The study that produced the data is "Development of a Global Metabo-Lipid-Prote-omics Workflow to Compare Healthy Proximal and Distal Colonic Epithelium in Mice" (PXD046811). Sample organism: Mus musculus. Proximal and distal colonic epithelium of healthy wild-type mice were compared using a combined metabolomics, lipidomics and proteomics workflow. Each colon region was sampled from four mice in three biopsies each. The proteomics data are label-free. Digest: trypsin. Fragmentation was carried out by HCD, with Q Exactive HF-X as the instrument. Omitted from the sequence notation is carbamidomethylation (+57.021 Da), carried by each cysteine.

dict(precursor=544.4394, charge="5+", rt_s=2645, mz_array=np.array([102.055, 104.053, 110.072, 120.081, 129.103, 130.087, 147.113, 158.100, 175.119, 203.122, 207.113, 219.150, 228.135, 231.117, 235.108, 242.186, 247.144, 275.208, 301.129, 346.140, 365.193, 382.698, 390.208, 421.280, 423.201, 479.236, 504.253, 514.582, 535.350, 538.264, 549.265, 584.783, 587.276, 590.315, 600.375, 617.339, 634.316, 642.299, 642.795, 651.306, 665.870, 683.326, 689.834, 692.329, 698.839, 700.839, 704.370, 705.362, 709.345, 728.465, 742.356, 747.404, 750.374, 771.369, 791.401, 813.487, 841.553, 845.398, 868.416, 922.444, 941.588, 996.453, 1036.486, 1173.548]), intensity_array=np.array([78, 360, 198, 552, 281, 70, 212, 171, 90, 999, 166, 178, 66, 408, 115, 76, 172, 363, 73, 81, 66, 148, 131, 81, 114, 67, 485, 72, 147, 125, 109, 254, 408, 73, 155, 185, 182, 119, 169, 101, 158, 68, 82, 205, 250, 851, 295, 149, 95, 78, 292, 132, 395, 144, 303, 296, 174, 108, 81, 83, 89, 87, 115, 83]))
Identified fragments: [(175.119, "y1"), (771.369, "y13²⁺"), (514.582, "y13³⁺"), (538.264, "y14³⁺"), (102.055, "imm(E)"), (104.053, "imm(M)"), (110.072, "imm(H)"), (120.081, "imm(F)")]
Top hit: PSGTSQCEDGSAGGFQHLDMHSEKR (confidence 60%)